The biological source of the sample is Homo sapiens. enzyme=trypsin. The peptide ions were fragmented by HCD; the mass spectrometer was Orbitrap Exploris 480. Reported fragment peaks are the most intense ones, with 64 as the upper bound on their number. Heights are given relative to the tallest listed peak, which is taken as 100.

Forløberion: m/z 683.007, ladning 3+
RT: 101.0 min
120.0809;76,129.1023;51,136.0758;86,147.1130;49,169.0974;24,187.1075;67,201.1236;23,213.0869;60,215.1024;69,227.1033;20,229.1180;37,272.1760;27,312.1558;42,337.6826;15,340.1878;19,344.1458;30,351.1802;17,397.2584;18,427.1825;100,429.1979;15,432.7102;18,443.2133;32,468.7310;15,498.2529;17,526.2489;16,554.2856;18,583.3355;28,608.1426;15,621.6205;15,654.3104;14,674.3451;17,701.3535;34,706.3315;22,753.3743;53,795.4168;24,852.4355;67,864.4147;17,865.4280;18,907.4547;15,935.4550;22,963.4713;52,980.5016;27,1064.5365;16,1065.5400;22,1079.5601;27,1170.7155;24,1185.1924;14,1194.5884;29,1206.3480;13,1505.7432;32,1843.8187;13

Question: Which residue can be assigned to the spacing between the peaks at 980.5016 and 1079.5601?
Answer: The separation is 99.0585, consistent with valine (V) at residue mass 99.0684.

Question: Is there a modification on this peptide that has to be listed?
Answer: The answer is no.

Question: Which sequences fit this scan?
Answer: VDIDVPDVDVQGPDWHLK
Confidence in the match: 0.99

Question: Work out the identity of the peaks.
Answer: 129.1023 [y(1)-H2O], 147.1130 [y(1)], 187.1075 [a(2)], 215.1024 [b(2)], 312.1558 [internal DVP], 344.1458 [internal DID], 397.2584 [y(3)], 427.1825 [internal DVPD], 429.1979 [internal DVDV], 443.2133 [b(4)], 526.2489 [internal PDVDV], 583.3355 [y(4)], 654.3104 [internal PDVDVQ], 753.3743 [y(13)^2], 795.4168 [y(6)], 852.4355 [y(7)], 963.4713 [y(8)-NH3], 980.5016 [y(8)], 1079.5601 [y(9)], 1194.5884 [y(10)], 1505.7432 [y(13)]